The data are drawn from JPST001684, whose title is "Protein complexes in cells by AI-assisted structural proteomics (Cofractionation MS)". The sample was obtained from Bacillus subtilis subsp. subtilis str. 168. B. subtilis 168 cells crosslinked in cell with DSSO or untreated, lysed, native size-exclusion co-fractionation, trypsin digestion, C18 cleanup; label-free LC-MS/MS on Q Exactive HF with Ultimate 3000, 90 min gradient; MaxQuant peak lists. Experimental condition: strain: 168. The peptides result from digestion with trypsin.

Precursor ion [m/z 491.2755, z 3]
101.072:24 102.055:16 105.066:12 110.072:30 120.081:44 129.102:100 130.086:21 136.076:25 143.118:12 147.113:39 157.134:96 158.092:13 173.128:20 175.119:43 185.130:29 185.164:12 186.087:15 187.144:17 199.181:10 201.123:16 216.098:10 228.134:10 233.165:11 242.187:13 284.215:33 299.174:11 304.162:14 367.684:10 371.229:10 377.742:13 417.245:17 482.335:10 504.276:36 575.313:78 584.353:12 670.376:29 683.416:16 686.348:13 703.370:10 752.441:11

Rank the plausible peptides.
AIIKEDVQASLER
ID confidence: confident
Next best: none

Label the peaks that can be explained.
101.07 Imm-Q | 102.06 Imm-E | 157.13 a2 | 158.09 y1-NH3 | 175.12 y1 | 185.13 b2 | 299.17 internal VQA | 304.16 y2 | 371.23 internal IKE | 417.25 y3 | 504.28 y4 | 575.31 y5 | 670.38 b6 | 686.35 y6-NH3 | 703.37 y6

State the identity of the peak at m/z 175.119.
m/z 175.119: y1, the last residue (R), charge 1+.

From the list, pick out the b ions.
b2 and b6.

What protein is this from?
Uncharacterized protein YojF (yojF, O31858), residues 3 to 15.

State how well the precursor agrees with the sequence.
Computed m/z 491.2753, giving +0.3 ppm error.